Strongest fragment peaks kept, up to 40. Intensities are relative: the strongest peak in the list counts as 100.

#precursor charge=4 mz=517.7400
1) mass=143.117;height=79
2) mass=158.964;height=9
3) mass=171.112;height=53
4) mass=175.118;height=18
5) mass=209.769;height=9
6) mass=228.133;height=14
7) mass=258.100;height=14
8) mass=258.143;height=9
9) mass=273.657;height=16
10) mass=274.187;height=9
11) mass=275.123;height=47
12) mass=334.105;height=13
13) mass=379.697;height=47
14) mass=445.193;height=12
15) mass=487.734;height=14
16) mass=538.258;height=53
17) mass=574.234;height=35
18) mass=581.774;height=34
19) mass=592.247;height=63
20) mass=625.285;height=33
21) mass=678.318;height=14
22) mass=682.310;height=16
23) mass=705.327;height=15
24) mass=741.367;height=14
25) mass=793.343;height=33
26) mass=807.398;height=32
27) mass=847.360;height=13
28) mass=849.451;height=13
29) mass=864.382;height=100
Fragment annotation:
175.118	y1
228.133	internal-LN
273.657	y4(2+)
275.123	b2
379.697	y6(2+)
445.193	b4-H2O
487.734	y8(2+)
538.258	y9(2+)
574.234	b5-H2O
581.774	y10(2+)
592.247	b5
625.285	y11(2+)
682.310	y12(2+)
705.327	b6
741.367	y6-NH3
Candidate peptides:
* HHTSELNSSTSEPDSQRR - secure, 99%
Modified residues: none | Elemental formula: C81H130N30O34 | Calculated monoisotopic mass: 2066.9366 Da | Error: -2.7 ppm | Intensity explained: 52% | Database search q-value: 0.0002 | Protein: Iron transporter FTH1 (FTH1, P38310) | Protein positions: 431-448 | Organism: Saccharomyces cerevisiae | Order not shown by the fragments: T3-E5, S11-E12, P13-D14, S15-R17

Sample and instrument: The sample was prepared from Saccharomyces cerevisiae. Experimental condition: material: whole cell lysate, affinity pulldown eluate; medium: YPD; time: mid-exponential phase. Proteolytic enzyme: trypsin. The instrument was Q Exactive.